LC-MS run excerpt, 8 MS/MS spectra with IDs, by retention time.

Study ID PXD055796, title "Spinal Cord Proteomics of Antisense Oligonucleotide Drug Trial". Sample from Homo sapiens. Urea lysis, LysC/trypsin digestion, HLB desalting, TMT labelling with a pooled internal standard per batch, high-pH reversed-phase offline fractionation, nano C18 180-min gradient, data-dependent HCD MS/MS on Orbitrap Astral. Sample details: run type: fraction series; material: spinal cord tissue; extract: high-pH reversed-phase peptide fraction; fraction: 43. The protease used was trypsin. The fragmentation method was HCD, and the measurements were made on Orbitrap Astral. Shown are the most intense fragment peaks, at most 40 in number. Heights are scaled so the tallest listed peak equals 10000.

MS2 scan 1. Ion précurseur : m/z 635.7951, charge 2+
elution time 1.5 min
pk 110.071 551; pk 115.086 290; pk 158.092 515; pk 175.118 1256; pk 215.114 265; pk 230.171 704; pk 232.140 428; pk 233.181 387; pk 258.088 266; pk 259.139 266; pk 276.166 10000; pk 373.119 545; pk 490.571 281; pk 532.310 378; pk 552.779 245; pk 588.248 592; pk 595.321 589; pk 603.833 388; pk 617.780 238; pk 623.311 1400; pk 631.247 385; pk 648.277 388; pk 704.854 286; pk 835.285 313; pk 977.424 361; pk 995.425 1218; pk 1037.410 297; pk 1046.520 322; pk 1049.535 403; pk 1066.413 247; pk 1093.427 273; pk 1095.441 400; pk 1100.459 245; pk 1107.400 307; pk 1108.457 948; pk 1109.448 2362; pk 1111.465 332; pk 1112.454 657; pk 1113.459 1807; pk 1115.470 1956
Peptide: [TMTpro]-GTC[Carbamidomethyl]PC[Carbamidomethyl]DTR (confidence 90%)
Intensity explained: 52%; Source protein: Voltage-dependent calcium channel subunit alpha-2/delta-1 (CACNA2D1, P54289); Location: 1022-1029; Organism: Homo sapiens; Order taken from the database: G1-C3, P4-D6
Assigned peaks:
175.118 → y1+
276.166 → y2+
648.277 → y5+
623.311 → b3+
995.425 → b6+
158.092 → y1-NH3+
259.139 → y2-NH3+
631.247 → y5-NH3+
977.424 → b6-H2O+
595.321 → a3+
258.088 → C[Carbamidomethyl]P internal
373.119 → PC[Carbamidomethyl]D internal

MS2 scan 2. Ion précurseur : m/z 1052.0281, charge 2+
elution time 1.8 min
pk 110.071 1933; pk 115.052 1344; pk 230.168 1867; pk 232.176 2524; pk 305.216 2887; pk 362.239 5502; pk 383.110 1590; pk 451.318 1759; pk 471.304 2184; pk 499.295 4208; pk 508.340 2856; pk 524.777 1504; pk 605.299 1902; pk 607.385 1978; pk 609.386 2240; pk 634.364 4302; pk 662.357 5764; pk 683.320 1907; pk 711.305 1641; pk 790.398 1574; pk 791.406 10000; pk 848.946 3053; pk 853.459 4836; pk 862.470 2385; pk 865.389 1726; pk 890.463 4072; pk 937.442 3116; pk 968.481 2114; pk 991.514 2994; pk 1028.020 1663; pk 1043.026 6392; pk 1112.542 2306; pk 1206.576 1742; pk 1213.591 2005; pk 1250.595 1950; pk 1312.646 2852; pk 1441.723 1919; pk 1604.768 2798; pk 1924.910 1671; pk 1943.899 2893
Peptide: [TMTpro]-GHYEVTGSDDETGK[TMTpro] (confidence 99%)
Intensity explained: 73%; Source protein: Neuroblast differentiation-associated protein AHNAK (AHNAK, Q09666); Location: 5834-5847; Organism: Homo sapiens; Order taken from the database: none
Assigned peaks:
451.318 → y1+
508.340 → y2+
609.386 → y3+
853.459 → y5+
968.481 → y6+
1112.542 → y8+
1213.591 → y9+
1312.646 → y10+
1441.723 → y11+
1604.768 → y12+
362.239 → b1+
499.295 → b2+
662.357 → b3+
791.406 → b4+
890.463 → b5+
991.514 → b6+
524.777 → b7++
1250.595 → b9+
683.320 → b10++
471.304 → a2+
634.364 → a3+
862.470 → a5+
1043.026 → parent-H2O++
110.071 → imm. H
305.216 → tag ion

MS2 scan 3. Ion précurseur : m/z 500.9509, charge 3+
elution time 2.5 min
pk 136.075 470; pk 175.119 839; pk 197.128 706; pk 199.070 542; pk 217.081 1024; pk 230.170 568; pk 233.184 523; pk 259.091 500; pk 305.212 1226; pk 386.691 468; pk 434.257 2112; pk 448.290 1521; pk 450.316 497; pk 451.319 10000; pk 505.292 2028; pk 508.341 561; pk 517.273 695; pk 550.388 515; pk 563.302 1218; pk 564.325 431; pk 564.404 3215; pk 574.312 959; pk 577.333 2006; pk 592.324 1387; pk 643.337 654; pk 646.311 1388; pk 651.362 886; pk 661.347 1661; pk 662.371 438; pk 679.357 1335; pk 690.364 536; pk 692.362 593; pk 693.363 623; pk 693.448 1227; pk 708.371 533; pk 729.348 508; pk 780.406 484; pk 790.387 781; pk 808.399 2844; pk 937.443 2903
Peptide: [TMTpro]-EASSEELK[TMTpro] (confidence 99%)
Intensity explained: 69%; Source protein: DnaJ homolog subfamily C member 11 (DNAJC11, Q9NVH1); Location: 24-31; Organism: Homo sapiens; Order taken from the database: none
Assigned peaks:
451.319 → y1+
564.404 → y2+
693.448 → y3+
434.257 → b1+
505.292 → b2+
592.324 → b3+
679.357 → b4+
808.399 → b5+
937.443 → b6+
574.312 → b3-H2O+
661.347 → b4-H2O+
790.387 → b5-H2O+
564.325 → a3+
651.362 → a4+
780.406 → a5+
199.070 → SE-H2O internal
217.081 → SE internal
259.091 → EE internal
305.212 → tag ion

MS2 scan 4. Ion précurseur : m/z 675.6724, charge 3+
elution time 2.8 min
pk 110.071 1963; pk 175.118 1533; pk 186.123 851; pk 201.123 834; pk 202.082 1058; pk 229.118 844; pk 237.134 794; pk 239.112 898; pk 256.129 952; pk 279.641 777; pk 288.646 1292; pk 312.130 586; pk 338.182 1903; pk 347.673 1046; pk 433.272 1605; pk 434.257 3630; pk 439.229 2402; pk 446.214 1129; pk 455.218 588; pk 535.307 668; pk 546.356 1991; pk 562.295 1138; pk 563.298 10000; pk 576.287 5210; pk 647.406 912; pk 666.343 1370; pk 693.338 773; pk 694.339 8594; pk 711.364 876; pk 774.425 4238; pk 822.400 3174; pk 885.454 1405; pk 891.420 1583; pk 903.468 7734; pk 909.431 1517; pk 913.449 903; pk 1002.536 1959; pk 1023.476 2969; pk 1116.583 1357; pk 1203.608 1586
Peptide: [TMTpro]-EEMQSNVEVVHTYR (confidence 99%)
Intensity explained: 84%; Source protein: Protein NDRG1 (NDRG1, Q92597); Location: 199-212; Organism: Homo sapiens; Order taken from the database: none
Assigned peaks:
175.118 → y1+
338.182 → y2+
439.229 → y3+
576.287 → y4+
288.646 → y4++
774.425 → y6+
903.468 → y7+
1002.536 → y8+
1116.583 → y9+
1203.608 → y10+
666.343 → y11++
434.257 → b1+
563.298 → b2+
694.339 → b3+
822.400 → b4+
909.431 → b5+
1023.476 → b6+
279.641 → y4-H2O++
885.454 → y7-H2O+
891.420 → b5-H2O+
535.307 → a2+
201.123 → VE-CO internal
202.082 → SN internal
229.118 → VE internal
237.134 → VH internal
239.112 → HT internal
110.071 → imm. H

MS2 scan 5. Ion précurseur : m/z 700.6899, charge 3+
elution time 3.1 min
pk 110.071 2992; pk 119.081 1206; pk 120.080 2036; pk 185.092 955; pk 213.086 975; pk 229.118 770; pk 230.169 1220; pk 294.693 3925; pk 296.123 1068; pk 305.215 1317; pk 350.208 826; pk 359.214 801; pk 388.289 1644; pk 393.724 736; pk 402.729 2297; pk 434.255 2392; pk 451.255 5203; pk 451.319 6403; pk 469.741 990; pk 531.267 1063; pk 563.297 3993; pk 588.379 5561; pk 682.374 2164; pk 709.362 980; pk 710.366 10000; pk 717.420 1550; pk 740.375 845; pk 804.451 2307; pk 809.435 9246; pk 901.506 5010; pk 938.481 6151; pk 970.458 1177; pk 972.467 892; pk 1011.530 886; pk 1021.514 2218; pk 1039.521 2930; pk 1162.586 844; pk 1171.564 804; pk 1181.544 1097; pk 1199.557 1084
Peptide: [TMTpro]-EEFVETC[Carbamidomethyl]PSEHK[TMTpro] (confidence 99%)
Intensity explained: 89%; Source protein: Microtubule-associated protein 2 (MAP2, P11137); Location: 1267-1278; Organism: Homo sapiens; Order taken from the database: none
Assigned peaks:
451.319 → y1+
588.379 → y2+
294.693 → y2++
717.420 → y3+
359.214 → y3++
804.451 → y4+
402.729 → y4++
901.506 → y5+
451.255 → y5++
531.267 → y6++
1162.586 → y7+
434.255 → b1+
563.297 → b2+
710.366 → b3+
809.435 → b4+
938.481 → b5+
1039.521 → b6+
1199.557 → b7+
350.208 → y3-H2O++
393.724 → y4-H2O++
1021.514 → b6-H2O+
1181.544 → b7-H2O+
682.374 → a3+
1011.530 → a6+
1171.564 → a7+
185.092 → PS internal
229.118 → VE internal
110.071 → imm. H
120.080 → imm. F
305.215 → tag ion

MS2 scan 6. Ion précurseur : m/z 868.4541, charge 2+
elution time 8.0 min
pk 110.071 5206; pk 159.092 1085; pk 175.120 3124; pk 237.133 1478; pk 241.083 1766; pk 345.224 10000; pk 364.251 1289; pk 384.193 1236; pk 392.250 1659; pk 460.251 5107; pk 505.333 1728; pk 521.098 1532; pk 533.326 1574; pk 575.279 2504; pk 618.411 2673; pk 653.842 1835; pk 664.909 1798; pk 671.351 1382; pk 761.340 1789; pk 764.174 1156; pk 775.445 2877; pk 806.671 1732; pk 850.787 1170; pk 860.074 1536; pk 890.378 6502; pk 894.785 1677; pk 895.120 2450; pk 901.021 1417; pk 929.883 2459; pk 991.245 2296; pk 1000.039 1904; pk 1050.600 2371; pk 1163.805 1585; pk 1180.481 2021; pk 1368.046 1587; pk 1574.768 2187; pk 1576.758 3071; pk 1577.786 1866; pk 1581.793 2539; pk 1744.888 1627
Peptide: [TMTpro]-SLIIDEGEDDLGR (confidence 99%)
Intensity explained: 38%; Source protein: Copper chaperone for superoxide dismutase (CCS, O14618); Location: 197-209; Organism: Homo sapiens; Order taken from the database: I4-D5, G7-E8, L11-G12
Assigned peaks:
175.120 → y1+
345.224 → y3+
460.251 → y4+
575.279 → y5+
761.340 → y7+
890.378 → y8+
392.250 → b1+
505.333 → b2+
618.411 → b3+
364.251 → a1+

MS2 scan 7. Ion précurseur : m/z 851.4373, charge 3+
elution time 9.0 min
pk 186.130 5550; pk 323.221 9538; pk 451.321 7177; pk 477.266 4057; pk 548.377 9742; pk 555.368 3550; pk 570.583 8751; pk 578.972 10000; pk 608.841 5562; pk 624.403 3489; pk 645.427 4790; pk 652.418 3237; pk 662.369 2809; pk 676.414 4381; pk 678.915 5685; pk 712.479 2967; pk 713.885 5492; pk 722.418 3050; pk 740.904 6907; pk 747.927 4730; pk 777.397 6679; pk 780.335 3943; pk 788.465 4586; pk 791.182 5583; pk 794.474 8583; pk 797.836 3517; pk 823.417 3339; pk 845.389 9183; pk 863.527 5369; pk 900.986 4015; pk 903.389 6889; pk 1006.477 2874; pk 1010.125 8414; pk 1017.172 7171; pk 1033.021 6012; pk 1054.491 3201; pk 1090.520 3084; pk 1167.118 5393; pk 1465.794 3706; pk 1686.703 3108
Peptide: [TMTpro]-VDEEPTNEEDNLFAPPK[TMTpro] (confidence 90%)
Intensity explained: 20%; Source protein: Isoform 6 of WASH complex subunit 2C (WASHC2C, Q9Y4E1-5); Location: 305-321; Organism: Homo sapiens; Order taken from the database: V1-E4, P5-L12, F13-A14
Assigned peaks:
451.321 → y1+
548.377 → y2+
645.427 → y3+
323.221 → y3++
863.527 → y5+
777.397 → b4+

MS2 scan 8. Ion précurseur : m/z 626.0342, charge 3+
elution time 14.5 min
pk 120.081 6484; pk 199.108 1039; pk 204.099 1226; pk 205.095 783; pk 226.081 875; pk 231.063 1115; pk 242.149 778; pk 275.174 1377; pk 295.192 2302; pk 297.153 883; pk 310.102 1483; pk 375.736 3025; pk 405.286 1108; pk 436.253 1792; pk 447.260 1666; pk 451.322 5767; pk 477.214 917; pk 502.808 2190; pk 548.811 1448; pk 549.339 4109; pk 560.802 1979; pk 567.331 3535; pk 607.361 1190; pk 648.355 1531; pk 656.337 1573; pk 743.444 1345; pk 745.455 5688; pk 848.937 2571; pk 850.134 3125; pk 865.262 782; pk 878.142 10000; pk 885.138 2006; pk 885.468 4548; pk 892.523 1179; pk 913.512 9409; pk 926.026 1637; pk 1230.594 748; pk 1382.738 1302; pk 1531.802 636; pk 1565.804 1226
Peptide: [TMTpro]-MLPVFFGESIK[TMTpro] (confidence 99%)
Intensity explained: 26%; Source protein: Refilin-A (RFLNA, Q6ZTI6); Location: 86-96; Organism: Homo sapiens; Order taken from the database: P3-V4, F6-I10
Assigned peaks:
451.322 → y1+
436.253 → b1+
549.339 → b2+
745.455 → b4+
892.523 → b5+
120.081 → imm. F